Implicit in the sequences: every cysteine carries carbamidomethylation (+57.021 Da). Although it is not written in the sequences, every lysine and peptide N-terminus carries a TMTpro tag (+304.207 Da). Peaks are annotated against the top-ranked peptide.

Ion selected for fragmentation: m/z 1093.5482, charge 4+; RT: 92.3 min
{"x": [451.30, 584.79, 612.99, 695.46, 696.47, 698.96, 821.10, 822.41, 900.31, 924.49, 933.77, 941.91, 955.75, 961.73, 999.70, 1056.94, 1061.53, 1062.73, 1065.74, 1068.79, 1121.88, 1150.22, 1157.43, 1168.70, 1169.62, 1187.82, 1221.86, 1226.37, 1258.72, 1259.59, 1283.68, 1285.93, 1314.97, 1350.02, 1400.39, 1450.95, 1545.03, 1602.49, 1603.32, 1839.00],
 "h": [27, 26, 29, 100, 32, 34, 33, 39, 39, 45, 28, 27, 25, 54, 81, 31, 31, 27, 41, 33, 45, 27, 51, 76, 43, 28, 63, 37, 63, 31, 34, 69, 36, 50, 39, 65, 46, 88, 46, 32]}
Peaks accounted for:
451.30	y(1)
584.79	y(8)++
612.99	b(6)++
695.46	y(3)
696.47	y(3) isotope
698.96	b(8)++
821.10	b(10)++
924.49	y(6)
941.91	b(12)++
999.70	b(13)++
1065.74	y(17)++
1121.88	b(15)++
1157.43	b(16)++
1168.70	y(8)
1169.62	y(8) isotope
1187.82	y(19)++
1221.86	b(17)++
1283.68	y(9)
1285.93	b(18)++
1350.02	b(19)++
1400.39	b(20)++
1450.95	b(21)++
1545.03	b(23)++
1602.49	b(24)++
1839.00	b(29)++
Proposed sequence: GADPFKGDPFQNDPFAEQQTTSTDPFGGDPFK (99%)
Modifications: only the fixed ones | Calculated monoisotopic mass: 4370.1589 Da | Mass error: +1.1 ppm | Intensity explained: 69% | Bond coverage: 17 of 31 | From protein: Epidermal growth factor receptor substrate 15-like 1 (EPS15L1, Q9UBC2) | Precursor neutral mass: 4370.164 Da

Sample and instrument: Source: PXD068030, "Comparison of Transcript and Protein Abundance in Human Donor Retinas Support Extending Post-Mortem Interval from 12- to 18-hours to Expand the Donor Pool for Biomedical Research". Species of origin: Homo sapiens. Sample conditions: material: retina (macular punch inferior to fovea); mixed in multiplex: post-mortem interval 12 h and 18 h, 7 donors; fraction: high pH fraction 27% acetonitrile. Digestion: trypsin. The fragmentation method was CID, and the measurements were made on Orbitrap Eclipse. Fragment masses are of low resolution, good to about 0.5 m/z.